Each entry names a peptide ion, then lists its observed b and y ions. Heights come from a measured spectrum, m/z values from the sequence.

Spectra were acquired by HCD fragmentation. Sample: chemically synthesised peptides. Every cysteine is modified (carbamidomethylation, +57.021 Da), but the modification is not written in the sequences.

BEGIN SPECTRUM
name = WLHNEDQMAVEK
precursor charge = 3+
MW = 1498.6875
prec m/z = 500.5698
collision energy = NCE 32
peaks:
147.113 49 <y1+>; 223.634 2 <y4++>; 276.155 64 <y2+>; 289.154 3 <y5++>; 340.661 2 <b5++>; 375.224 45 <y3+>
398.175 21 <b6++>; 437.230 20 <b3+>; 446.261 100 <y4+>; 462.204 7 <b7++>; 527.724 1 <b8++>; 551.273 5 <b4+>
577.301 62 <y5+>; 600.769 14 <y10++>; 657.311 8 <y11++>; 677.298 3 <b11++>; 680.315 9 <b5+>; 705.360 12 <y6+>
795.342 26 <b6+>; 820.387 8 <y7+>; 923.401 20 <b7+>; 949.430 3 <y8+>; 1054.441 1 <b8+>; 1063.472 8 <y9+>
1125.478 2 <b9+>
END SPECTRUM

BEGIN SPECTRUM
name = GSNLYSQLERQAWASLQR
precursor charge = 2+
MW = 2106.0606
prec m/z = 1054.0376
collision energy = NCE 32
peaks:
175.119 100 <y1+>; 259.104 13 <b3+>; 372.188 14 <b4+>; 503.294 24 <y4+>; 535.251 12 <b5+>; 558.307 67 <y9++>
574.331 31 <y5+>; 674.336 10 <b12++>; 743.400 14 <y12++>; 760.410 25 <y6+>; 831.447 11 <y7+>; 959.506 26 <y8+>
1347.665 14 <b12+>; 1604.782 11 <b14+>
END SPECTRUM

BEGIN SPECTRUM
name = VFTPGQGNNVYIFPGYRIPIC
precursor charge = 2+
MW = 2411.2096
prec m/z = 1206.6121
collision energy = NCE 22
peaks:
247.144 1 <b2+>; 348.192 2 <b3+>; 389.185 15 <y3+>; 502.266 3 <b5+>; 502.269 3 <y4+>; 630.325 2 <b6+>
658.370 5 <y5+>; 801.389 1 <b8+>; 878.455 2 <y7+>; 975.508 50 <y8+>; 1012.523 3 <b18++>; 1014.500 8 <b10+>
1033.020 100 <y18++>; 1083.544 31 <y19++>; 1117.591 13 <b20++>; 1122.576 34 <y9+>; 1177.564 5 <b11+>; 1235.661 6 <y10+>
1290.648 18 <b12+>; 1398.724 10 <y11+>; 1437.716 17 <b13+>
END SPECTRUM

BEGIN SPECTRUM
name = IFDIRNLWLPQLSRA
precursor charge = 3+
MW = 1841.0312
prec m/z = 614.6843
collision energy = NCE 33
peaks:
333.188 6 <y3+>; 336.195 42 <y6++>; 446.272 13 <y4+>; 529.793 6 <b8++>; 574.331 14 <y5+>; 586.335 10 <b9++>
671.383 100 <y6+>; 733.933 10 <y12++>; 784.468 7 <y7+>; 791.447 23 <y13++>; 864.981 9 <y14++>; 872.499 19 <b7+>
1058.578 26 <b8+>; 1171.662 18 <b9+>
END SPECTRUM

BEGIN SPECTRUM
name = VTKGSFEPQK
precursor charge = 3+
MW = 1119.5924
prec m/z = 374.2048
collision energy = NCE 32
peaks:
138.089 1 <y2++>; 147.113 17 <y1+>; 186.616 13 <y3++>; 201.123 5 <b2+>; 237.140 1 <b5++>; 275.171 13 <y2+>
372.224 100 <y3+>; 375.195 2 <b7++>; 386.240 1 <b4+>; 460.745 8 <y8++>; 473.272 3 <b5+>; 501.267 5 <y4+>
511.269 3 <y9++>; 620.340 5 <b6+>; 648.335 4 <y5+>; 735.367 4 <y6+>; 749.383 1 <b7+>; 792.389 37 <y7+>
920.484 1 <y8+>
END SPECTRUM

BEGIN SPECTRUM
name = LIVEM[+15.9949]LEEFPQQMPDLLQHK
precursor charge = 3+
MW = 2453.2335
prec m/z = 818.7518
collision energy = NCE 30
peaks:
147.113 19 <y1+>; 227.175 66 <b2+>; 284.172 12 <y2+>; 326.244 5 <b3+>; 412.230 6 <y3+>; 425.743 14 <y7++>
491.263 4 <y8++>; 525.314 7 <y4+>; 602.322 7 <b5+>; 638.398 16 <y5+>; 667.848 27 <y11++>; 715.406 6 <b6+>
741.382 6 <y12++>; 850.478 100 <y7+>; 973.491 15 <b8+>; 981.519 19 <y8+>; 1109.577 14 <y9+>; 1114.540 5 <y18++>
1120.559 14 <b9+>; 1334.688 46 <y11+>
END SPECTRUM

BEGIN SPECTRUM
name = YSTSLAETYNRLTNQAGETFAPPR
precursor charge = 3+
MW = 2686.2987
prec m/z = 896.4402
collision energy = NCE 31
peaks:
175.119 4 <y1+>; 251.103 12 <b2+>; 369.224 18 <y3+>; 439.182 3 <b4+>; 440.262 8 <y4+>; 587.330 8 <y5+>
688.378 10 <y6+>; 779.410 7 <y14++>; 817.420 4 <y7+>; 836.432 9 <y15++>; 874.442 22 <y8+>; 917.963 18 <y16++>
945.479 15 <y9+>; 968.487 41 <y17++>; 1033.009 52 <y18++>; 1068.527 100 <y19++>; 1073.537 4 <y10+>; 1125.069 28 <y20++>
1168.585 29 <y21++>; 1187.580 5 <y11+>; 1219.109 20 <y22++>; 1262.625 14 <y23++>; 1288.628 5 <y12+>; 1500.733 3 <b13+>
END SPECTRUM